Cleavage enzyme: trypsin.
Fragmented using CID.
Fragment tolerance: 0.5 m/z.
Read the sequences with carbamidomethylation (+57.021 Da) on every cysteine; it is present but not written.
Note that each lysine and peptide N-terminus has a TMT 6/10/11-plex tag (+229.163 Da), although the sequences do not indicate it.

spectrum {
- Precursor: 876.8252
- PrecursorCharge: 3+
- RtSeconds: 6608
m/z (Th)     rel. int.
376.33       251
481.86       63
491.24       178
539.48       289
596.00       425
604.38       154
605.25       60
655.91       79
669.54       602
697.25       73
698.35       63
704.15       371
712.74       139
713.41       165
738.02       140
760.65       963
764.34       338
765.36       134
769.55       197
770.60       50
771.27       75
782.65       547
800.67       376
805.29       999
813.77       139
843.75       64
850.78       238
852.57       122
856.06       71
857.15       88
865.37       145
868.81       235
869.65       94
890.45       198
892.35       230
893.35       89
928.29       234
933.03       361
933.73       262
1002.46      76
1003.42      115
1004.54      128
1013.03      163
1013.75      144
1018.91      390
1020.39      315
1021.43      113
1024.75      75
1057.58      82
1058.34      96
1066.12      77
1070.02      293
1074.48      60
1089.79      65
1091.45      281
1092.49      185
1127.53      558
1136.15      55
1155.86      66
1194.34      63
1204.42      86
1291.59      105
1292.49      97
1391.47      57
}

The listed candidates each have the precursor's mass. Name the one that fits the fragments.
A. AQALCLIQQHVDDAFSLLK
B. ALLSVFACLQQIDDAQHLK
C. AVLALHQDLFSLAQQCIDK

AVLALHQDLFSLAQQCIDK (C). Matched b and y ions: 5 for A, 7 for B and 23 for C.

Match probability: 99%
Assigned peaks:
376.33  y1
491.24  y2
604.38  y3
764.34  y4
892.35  y5
1020.39  y6
1091.45  y7
1204.42  y8
1291.59  y9
1058.34  y16++
697.25  b5
481.86  b7++
539.48  b8++
596.00  b9++
669.54  b10++
713.41  b11++
769.55  b12++
805.29  b13++
868.81  b14++
933.03  b15++
1013.03  b16++
1070.02  b17++
1127.53  b18++
1002.46  y6-H2O
1003.42  y6-NH3
1074.48  y7-NH3
760.65  b12-H2O++
605.25  y3 isotope
765.36  y4 isotope
893.35  y5 isotope
1021.43  y6 isotope
1092.49  y7 isotope
1292.49  y9 isotope